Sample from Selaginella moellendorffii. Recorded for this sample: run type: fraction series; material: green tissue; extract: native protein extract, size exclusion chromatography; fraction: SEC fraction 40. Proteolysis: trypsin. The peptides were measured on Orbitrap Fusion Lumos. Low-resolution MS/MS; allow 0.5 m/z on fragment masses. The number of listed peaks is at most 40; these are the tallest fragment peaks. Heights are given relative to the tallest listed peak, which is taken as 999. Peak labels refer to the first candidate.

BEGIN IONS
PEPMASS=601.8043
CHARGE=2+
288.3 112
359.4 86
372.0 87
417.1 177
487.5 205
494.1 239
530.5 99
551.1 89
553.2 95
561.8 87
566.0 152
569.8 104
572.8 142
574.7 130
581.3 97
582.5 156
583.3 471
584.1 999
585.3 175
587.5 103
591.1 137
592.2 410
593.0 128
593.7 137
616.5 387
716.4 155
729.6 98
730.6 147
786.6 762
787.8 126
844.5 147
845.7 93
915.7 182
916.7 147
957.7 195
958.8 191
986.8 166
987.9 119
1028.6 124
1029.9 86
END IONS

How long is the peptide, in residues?
A total of 11 residues.

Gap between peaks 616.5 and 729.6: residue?
The residue matching the gap of 113.1 is leucine or isoleucine (L/I), residue mass 113.1.

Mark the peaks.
{"359.4": "y3 +IAR", "487.5": "y4 +Q", "616.5": "y5 +E", "729.6": "y6 +L", "786.6": "y7 +G", "915.7": "y8 +E", "494.1": "y9++ +A", "288.3": "b3 +TDA", "587.5": "b6 +EGL", "716.4": "b7 +E", "844.5": "b8 +Q", "957.7": "b9 +I", "1028.6": "b10 +A", "787.8": "y7 13C", "845.7": "b8 13C"}

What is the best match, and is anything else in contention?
{"TDAEGLEQIAR": "99%"}

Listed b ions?
b3, b6, b7, b8, b9 and b10.